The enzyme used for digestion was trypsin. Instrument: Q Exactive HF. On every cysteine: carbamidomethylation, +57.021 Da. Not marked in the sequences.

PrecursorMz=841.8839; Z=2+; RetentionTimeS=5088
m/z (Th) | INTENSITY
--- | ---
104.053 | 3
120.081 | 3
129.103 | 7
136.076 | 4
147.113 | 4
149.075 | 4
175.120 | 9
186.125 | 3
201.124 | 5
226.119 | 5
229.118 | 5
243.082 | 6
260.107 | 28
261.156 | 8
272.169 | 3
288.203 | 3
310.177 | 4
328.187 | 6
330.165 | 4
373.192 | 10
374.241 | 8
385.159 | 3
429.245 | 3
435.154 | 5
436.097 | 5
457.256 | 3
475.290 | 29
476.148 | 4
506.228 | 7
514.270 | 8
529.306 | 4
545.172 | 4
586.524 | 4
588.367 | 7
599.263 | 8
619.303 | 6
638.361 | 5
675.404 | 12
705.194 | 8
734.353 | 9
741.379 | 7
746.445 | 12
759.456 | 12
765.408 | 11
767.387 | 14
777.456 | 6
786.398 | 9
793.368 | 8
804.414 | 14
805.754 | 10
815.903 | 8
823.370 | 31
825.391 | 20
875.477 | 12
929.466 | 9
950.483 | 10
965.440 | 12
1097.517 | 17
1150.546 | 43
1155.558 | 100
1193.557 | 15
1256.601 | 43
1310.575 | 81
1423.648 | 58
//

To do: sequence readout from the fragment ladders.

With m/z 841.8839 and charge 2+, the precursor has a neutral mass of 1681.753 Da.

With water plus a proton (19.018) as the starting point, the y ladder from the C-terminus reads:
y1 147.113: +128.095 = K
y2 261.156: +114.043 = N
y3 374.241: +113.085 = L/I
y4 475.290: +101.049 = T
y5 588.367: +113.077 = L/I
y6 675.404: +87.037 = S
y7 746.445: +71.041 = A
y8 875.477: +129.032 = E
y10 1150.546: +275.069 = perhaps C(+57.02) + D (order unknown)
y11 1310.575: +160.029 = C(+57.02)
y12 1423.648: +113.073 = L/I
How far from the last y ion to MH+? 259.11 = perhaps C(+57.02) + V, or M + Q (order unknown)

Take a proton (1.007) as the start and read the b series from the N-terminus:
b2 260.107: +259.100 = perhaps C(+57.02) + V, or M + Q (order unknown)
b3 373.192: +113.085 = L/I

Together the steps give [259.100 Da]LC[275.069 Da]EASLTLNK, with each open stretch written as its mass. Leu and Ile weigh the same, so both are written L.

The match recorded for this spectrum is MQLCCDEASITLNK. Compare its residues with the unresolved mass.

259.100 Da is MQ, whose residues add up to 259.099.
275.069 Da is C[+57.0215]D, whose residues add up to 275.058.
The peptide's calculated mass is 1681.747 Da.

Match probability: 0.99
Interpreted peaks: 104.053 is immonium M | 129.103 is y1-H2O | 147.113 is y1 | 243.082 is b2-NH3 | 260.107 is b2 | 261.156 is y2 | 373.192 is b3 | 374.241 is y3 | 429.245 is y8-H2O++ | 436.097 is int(CCD) | 475.290 is y4 | 476.148 is int(CDEA) | 588.367 is y5 | 675.404 is y6 | 746.445 is y7 | 875.477 is y8 | 1150.546 is y10 | 1310.575 is y11 | 1423.648 is y12
Probable second peptide in the scan: LDVVTPESTASSTFTK [z=2] - 229.118 is b2 | 328.187 is b3 | 741.379 is y7 | 929.466 is y9 | 1155.558 is y11 | 1256.601 is y12